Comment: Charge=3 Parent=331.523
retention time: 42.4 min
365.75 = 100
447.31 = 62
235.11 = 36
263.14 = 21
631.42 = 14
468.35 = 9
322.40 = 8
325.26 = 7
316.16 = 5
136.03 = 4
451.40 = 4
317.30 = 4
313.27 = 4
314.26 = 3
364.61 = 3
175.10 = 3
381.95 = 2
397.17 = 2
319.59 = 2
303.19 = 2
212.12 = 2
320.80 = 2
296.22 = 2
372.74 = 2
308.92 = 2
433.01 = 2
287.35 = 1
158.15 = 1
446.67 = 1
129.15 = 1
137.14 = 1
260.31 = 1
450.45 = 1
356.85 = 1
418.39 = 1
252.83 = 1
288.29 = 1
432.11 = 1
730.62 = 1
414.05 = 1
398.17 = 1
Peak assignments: 397.17 y3 +HLK, 468.35 y4 +A, 631.42 y5 +Y, 316.16 y5 2+, 365.75 y6 2+ +V, 447.31 y7 2+ +Y, 235.11 a2 or y4 2+, 263.14 b2 or b4 2+, 136.03 immonium Y
Proposed peptides:
- VYVYAHLK (prob. 99%)
Modified residues: none
Molecular formula: C49H73N11O11
Monoisotopic mass: 991.5491 Da
Explained intensity: 78%
Cleavages seen: 5 of 7
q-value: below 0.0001
Precursor neutral mass: 991.547 Da
Stretches of unproven order: H6-K8

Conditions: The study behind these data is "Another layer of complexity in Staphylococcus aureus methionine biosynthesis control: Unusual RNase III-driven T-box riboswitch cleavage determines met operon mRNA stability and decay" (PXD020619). The sample was taken from Staphylococcus aureus subsp. aureus str. Newman. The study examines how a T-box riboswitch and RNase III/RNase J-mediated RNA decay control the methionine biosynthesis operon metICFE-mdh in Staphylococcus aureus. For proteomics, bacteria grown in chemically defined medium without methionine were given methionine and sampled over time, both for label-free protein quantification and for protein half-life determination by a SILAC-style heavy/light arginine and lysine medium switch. Protein digestion was performed with trypsin. The data were collected using CID fragmentation. The fragment scans are low resolution (about ±0.5 m/z).